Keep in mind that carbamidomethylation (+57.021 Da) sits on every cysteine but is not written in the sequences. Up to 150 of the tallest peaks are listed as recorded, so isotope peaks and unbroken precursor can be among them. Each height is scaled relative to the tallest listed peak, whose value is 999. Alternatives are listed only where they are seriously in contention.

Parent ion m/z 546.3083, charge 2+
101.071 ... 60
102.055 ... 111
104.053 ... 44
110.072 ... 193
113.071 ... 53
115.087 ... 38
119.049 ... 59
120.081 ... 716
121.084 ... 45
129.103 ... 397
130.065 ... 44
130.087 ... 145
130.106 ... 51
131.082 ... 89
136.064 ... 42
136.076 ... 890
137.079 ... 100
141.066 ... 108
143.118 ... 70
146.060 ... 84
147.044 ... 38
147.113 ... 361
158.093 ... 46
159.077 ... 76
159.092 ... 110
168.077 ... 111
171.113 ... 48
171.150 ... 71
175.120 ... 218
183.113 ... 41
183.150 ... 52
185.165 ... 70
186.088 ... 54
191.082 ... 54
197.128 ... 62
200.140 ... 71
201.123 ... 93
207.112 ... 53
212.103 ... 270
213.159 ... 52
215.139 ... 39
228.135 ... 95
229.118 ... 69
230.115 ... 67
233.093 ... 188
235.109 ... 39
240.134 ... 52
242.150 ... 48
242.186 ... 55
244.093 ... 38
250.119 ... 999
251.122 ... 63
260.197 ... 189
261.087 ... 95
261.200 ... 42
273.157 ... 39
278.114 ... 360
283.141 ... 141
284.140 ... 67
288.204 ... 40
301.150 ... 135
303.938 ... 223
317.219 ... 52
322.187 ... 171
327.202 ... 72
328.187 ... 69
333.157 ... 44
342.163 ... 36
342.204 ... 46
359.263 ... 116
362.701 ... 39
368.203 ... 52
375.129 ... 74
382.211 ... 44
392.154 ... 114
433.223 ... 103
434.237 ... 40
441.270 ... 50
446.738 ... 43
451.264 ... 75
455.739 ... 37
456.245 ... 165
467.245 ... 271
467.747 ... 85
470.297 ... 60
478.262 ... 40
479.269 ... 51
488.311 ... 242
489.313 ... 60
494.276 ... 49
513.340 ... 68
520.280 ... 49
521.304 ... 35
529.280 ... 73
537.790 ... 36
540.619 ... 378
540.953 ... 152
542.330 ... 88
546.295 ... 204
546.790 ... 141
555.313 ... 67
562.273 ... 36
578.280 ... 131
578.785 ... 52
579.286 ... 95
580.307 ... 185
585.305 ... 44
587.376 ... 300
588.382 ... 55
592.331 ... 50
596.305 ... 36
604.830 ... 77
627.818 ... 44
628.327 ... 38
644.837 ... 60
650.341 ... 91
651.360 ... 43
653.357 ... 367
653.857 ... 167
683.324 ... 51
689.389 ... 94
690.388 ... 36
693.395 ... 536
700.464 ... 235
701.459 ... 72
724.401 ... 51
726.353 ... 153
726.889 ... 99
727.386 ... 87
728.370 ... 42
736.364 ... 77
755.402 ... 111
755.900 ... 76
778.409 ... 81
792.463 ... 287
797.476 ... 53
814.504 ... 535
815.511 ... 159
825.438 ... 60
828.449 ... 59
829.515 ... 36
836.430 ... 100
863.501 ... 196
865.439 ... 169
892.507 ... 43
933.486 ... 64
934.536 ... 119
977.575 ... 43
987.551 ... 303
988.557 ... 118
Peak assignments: imm(E) 102.055, y1-H2O 129.103, y1-NH3 130.087, y1-H2O M+1 130.106, imm(Y) 136.076, imm(Y) M+1 137.079, y1 147.113, y2-H2O 242.186, a2 250.119, a2 M+1 251.122, y2 260.197, b2-NH3 261.087, y2 M+1 261.200, b2 278.114, internal-NLV 327.202, internal-VEV 328.187, internal-LVE 342.204, y3 359.263, b3-NH3 375.129, b3 392.154, internal-LVEV 441.270, internal-NLVE 456.245, y4-H2O 470.297, y4 488.311, y4 M+1 489.313, p-NH3(2+) 537.790, y5 587.376, y5 M+1 588.382, y6 700.464, y7-NH3 797.476, y7 814.504, y7 M+1 815.511, y8 977.575
Peptide: NYNLVEVLK - 99%
Monoisotopic mass: 1090.6023 Da | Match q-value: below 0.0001 | Species: Mus musculus | Precursor neutral mass: 1090.602 Da

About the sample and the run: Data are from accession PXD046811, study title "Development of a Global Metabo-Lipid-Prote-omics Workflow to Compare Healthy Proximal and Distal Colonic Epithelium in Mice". This one is from Mus musculus. Sample details: genotype: wild type; health: healthy. The digest was prepared with trypsin. For these measurements the instrument was Q Exactive HF-X and fragmentation was done by HCD.